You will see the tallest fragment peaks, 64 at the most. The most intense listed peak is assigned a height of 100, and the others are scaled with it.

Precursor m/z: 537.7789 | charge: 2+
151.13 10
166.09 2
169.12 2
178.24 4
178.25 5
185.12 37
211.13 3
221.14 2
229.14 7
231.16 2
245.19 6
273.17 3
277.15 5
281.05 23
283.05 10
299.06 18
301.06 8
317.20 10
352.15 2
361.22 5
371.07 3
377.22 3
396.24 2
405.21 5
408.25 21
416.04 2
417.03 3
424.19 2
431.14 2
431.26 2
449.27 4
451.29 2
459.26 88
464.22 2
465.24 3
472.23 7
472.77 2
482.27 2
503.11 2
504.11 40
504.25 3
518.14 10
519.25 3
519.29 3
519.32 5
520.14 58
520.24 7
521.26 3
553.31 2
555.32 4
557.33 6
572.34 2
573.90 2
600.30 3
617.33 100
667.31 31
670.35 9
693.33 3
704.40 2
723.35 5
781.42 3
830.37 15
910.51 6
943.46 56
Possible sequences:
1. AYGLDFYIL	near certain, 99%
Modifications: none; Precursor error: -0.1 ppm; Intensity explained: 22%; Cleavages seen: 5 of 8; Protein: Large ribosomal subunit protein bL28m (MRPL28, Q13084); Taxon: Homo sapiens; Neutral mass: 1073.543 Da
Annotated peaks:
* 245.19 = y2
* 377.22 = a4
* 405.21 = b4
* 408.25 = y3
* 520.24 = b5
* 555.32 = y4
* 667.31 = b6
* 670.35 = y5
* 830.37 = b7
* 943.46 = b8
Probable co-eluting peptide: NEFLLPPVF [z=2] - y1 166.09, y4 459.26, b4 504.25, y5 572.34, b5 617.33, b8 910.51

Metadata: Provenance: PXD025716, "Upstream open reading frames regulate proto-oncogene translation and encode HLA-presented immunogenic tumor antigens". The material is from Homo sapiens. Digestion enzyme: none used. Spectra were acquired by CID fragmentation.